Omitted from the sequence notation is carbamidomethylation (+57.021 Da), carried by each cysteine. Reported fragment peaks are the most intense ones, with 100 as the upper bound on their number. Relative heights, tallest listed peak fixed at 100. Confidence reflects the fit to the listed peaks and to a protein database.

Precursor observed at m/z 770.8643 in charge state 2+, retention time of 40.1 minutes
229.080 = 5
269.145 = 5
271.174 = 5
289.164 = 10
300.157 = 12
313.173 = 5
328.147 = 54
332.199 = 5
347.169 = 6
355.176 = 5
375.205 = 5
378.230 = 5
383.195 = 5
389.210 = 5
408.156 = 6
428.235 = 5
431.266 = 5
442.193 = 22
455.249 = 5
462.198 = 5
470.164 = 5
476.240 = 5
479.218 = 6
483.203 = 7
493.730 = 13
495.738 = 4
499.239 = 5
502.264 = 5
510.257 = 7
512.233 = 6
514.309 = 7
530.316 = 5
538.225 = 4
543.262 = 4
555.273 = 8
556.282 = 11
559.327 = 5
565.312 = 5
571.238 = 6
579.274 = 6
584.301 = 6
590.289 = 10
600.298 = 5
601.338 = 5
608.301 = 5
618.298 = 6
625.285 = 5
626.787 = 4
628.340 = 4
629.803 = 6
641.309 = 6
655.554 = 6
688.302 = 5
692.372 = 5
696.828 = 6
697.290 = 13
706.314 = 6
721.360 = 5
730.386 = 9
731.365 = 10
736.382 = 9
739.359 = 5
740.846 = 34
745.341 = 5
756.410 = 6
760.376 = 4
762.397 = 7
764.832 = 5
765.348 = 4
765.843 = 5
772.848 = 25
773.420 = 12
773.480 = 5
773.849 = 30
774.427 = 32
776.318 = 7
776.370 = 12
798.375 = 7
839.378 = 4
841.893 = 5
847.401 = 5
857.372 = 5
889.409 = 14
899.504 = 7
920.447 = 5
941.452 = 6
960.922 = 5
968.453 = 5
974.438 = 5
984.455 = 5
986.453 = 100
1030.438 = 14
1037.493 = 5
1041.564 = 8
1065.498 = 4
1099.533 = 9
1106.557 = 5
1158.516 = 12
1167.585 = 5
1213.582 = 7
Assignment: [+42.0106]-ADVNLPPSDSVDNR (prob. 99%)
Mods: acetylation on the N-terminus
Precursor mass error: -1.6 ppm
Intensity explained: 32%
Bonds covered: 7 of 13
Observed mass: 1539.714 Da
Order not shown by the fragments: A1-D2, P7-D9, S10-D12, N13-R14
Assigned peaks: 229.080 (b2); 289.164 (y2); 300.157 (a3); 328.147 (b3); 442.193 (b4); 493.730 (y9^2); 555.273 (b5); 590.289 (y5); 688.302 (y6-NH3); 731.365 (b7-H2O); 889.409 (y8); 968.453 (y9-H2O); 986.453 (y9); 1099.533 (y10); 1213.582 (y11)

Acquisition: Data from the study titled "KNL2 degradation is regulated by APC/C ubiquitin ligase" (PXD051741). The sample is from Arabidopsis thaliana. Conditions of this sample: extract: IgG bead affinity purification, in-gel tryptic digest. Digestion: trypsin. Mass spectrometer: maXis.